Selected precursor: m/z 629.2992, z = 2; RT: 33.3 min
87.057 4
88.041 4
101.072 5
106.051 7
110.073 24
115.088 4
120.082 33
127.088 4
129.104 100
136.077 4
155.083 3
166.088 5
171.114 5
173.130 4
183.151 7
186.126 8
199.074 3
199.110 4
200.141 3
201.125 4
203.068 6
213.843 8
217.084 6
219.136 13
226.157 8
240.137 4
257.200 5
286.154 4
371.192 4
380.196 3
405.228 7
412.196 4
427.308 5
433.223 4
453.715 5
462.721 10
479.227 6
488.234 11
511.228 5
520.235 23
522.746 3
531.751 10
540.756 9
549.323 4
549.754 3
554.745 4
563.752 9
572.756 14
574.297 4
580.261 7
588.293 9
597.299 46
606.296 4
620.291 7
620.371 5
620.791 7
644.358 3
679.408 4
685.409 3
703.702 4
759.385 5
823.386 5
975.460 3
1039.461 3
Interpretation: REFM(+15.99)KDTDSI
P(correct): 99%
Alternative assignments: none in contention
Mods: oxidation on M4
Theoretical neutral mass: 1256.5707 Da
Error: +10.4 ppm
Share of listed intensity explained: 39%
Protein's organism: Homo sapiens
Stretches of unproven order: R1-E2, K5-D6
Marked peaks:
87.057 4 n/a
88.041 4 D immonium
101.072 5 n/a
106.051 7 n/a
110.073 24 n/a
115.088 4 n/a
120.082 33 F immonium
127.088 4 n/a
129.104 100 n/a
136.077 4 n/a
155.083 3 n/a
166.088 5 n/a
171.114 5 n/a
173.130 4 n/a
183.151 7 n/a
186.126 8 n/a
199.074 3 n/a
199.110 4 n/a
200.141 3 n/a
201.125 4 y2-H2O
203.068 6 n/a
213.843 8 n/a
217.084 6 n/a
219.136 13 y2
226.157 8 n/a
240.137 4 n/a
257.200 5 n/a
286.154 4 b2
371.192 4 n/a
380.196 3 n/a
405.228 7 a3
412.196 4 b6++
427.308 5 n/a
433.223 4 b3
453.715 5 b7-H2O++
462.721 10 b7++
479.227 6 n/a
488.234 11 n/a
511.228 5 b8-H2O++
520.235 23 b8++
522.746 3 n/a
531.751 10 n/a
540.756 9 n/a
549.323 4 n/a
549.754 3 n/a
554.745 4 b9-H2O++
563.752 9 b9++
572.756 14 n/a
574.297 4 n/a
580.261 7 b4
588.293 9 n/a
597.299 46 precursor-CH4SO++
606.296 4 n/a
620.291 7 precursor-H2O++
620.371 5 n/a
620.791 7 precursor-NH3++
644.358 3 b5-CH4SO
679.408 4 n/a
685.409 3 n/a
703.702 4 n/a
759.385 5 b6-CH4SO
823.386 5 b6
975.460 3 b8-CH4SO
1039.461 3 b8

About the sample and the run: The sample was sourced from Homo sapiens. Recorded for this sample: strain: HAP1; material: cultured cells; extract: HLA class I immunopeptides (W6/32 immunoprecipitation). The peptides were measured without protease digestion. Fragmentation: HCD; instrument: Q Exactive HF.